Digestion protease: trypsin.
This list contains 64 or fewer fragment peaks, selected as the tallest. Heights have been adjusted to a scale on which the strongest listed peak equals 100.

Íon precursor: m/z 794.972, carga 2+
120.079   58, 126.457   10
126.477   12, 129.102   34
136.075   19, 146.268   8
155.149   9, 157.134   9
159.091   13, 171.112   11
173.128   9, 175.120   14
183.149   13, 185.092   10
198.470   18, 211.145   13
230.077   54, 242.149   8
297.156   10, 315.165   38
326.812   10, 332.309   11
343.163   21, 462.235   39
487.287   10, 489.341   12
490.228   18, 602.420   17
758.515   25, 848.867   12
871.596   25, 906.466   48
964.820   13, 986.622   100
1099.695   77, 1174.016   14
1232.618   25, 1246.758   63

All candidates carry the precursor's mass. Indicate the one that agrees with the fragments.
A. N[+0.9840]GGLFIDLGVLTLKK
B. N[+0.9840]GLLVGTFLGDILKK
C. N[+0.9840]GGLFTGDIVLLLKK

Answer: A

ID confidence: 0.95
Matched peaks: 120.079 = F immonium, 129.102 = y1-H2O, 171.112 = internal-GL, 230.077 = b3, 315.165 = a4, 343.163 = b4, 462.235 = a5, 489.341 = y4, 490.228 = b5, 602.420 = y5, 758.515 = y7, 871.596 = y8, 986.622 = y9, 1099.695 = y10, 1246.758 = y11